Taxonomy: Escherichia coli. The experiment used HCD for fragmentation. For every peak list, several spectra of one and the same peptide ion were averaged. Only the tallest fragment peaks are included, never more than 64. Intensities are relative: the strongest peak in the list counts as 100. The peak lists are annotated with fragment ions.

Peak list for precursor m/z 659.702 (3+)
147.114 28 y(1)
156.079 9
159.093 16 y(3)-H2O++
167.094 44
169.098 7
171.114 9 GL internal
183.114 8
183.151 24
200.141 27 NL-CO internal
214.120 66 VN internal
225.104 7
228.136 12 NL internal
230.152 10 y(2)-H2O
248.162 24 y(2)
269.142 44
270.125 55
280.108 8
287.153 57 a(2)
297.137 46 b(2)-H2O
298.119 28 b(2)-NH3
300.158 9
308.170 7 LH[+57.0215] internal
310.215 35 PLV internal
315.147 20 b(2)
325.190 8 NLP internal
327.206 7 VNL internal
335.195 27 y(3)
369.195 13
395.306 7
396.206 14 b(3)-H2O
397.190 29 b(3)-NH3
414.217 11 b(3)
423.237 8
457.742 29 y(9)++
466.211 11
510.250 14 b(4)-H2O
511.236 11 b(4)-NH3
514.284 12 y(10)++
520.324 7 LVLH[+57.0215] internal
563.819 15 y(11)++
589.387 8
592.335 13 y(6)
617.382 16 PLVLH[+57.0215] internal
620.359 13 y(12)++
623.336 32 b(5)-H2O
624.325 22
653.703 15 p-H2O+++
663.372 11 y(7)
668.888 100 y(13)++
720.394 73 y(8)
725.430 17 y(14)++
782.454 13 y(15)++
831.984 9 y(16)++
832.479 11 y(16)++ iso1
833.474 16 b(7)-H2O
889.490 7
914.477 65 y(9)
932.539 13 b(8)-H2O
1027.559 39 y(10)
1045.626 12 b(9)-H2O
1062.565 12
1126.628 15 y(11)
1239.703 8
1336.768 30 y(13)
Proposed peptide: QWVNLPLVLH[+57.0215]GASGLSTK (secure, 99%)
Share of listed intensity explained: 78%; Bond coverage: 14 of 17; Protein match: D-tagatose-1,6-bisphosphate aldolase subunit GatY (gatY, P0C8J6); Protein positions: 199-216; Protein's organism: Escherichia coli